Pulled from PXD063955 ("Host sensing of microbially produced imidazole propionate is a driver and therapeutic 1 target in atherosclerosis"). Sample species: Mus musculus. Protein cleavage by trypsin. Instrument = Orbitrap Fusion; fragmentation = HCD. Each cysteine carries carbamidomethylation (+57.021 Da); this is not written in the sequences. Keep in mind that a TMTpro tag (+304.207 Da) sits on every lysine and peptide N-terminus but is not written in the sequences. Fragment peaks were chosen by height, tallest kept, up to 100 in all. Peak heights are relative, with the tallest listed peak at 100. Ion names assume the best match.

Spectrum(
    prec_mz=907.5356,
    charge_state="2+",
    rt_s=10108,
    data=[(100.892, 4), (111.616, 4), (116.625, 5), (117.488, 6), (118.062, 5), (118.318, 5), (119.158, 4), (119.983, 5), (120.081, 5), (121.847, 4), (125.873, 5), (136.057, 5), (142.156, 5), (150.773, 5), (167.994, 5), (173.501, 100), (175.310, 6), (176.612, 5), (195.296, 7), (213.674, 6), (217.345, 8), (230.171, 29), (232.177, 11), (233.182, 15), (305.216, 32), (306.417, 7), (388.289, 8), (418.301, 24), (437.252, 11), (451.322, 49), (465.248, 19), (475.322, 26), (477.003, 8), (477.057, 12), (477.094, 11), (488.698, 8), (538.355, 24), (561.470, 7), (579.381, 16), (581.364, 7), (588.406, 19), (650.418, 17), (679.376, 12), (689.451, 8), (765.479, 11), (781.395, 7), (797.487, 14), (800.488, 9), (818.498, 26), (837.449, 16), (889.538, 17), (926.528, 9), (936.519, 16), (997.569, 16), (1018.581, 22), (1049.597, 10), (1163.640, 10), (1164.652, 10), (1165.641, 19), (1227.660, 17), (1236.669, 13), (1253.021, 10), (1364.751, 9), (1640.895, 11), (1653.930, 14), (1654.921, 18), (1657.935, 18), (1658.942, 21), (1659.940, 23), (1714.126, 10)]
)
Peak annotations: y1+ (451.32); y2+ (538.36); y4+ (765.48); b1+ (465.25); b3+ (679.38); b5+ (837.45); b6+ (936.52); b7+ (1049.60); b8+ (1163.64); a1+ (437.25); tag ion (305.22); b8+ M+1 (1164.65)
Match: CITGTVLNISK (prob. 99%)
Mods: only the fixed ones
Calculated monoisotopic mass: 1813.0629 Da
Precursor mass error: -3.4 ppm
Intensity explained: 23%
Protein: Ribosomal L1 domain-containing protein 1 (Rsl1d1, Q8BVY0)
Residues: 196-206
Taxon: Mus musculus
Neutral mass: 1813.057 Da
Stretches of unproven order: I2-T3, G4-T5